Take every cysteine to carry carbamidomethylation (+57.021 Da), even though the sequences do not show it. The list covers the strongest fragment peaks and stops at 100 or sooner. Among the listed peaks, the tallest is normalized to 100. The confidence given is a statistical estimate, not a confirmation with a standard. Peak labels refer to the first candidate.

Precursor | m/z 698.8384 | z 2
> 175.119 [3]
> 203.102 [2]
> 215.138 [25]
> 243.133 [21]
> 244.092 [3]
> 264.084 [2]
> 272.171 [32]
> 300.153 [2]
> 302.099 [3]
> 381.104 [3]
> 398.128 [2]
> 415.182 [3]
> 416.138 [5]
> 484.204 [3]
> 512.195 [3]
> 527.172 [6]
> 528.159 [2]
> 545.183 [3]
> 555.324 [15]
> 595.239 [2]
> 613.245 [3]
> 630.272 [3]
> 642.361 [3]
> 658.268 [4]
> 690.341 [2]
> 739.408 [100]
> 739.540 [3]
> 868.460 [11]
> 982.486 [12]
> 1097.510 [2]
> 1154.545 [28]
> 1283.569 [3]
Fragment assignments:
175.12: y1+
272.17: y2+
555.32: y5+
642.36: y6+
739.41: y7+
868.46: y8+
982.49: y9+
1097.51: y10+
1154.55: y11+
1283.57: y12+
243.13: b2+
300.15: b3+
415.18: b4+
658.27: b6+
512.20: b5-NH3+
215.14: a2+
630.27: a6+
244.09: internal NE
302.10: internal EGD
416.14: internal EGDN
Candidate peptides:
  IEGDNEPSPSVPR (confidence 99%)
Monoisotopic mass: 1395.6630 Da
Mass error: -0.6 ppm
Bonds covered: 10 of 12
From protein: Agenet-like domain-containing protein (NEZAVI_LOCUS13491, A0A9P0HP43)
Measured neutral mass: 1395.662 Da

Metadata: This one is from Nezara viridula. Sample details: material: salivary glands; sex and stage: mature female; extract: soluble protein extract, trypsin digest. Proteolysis was carried out with trypsin. Data were collected on Q Exactive Plus.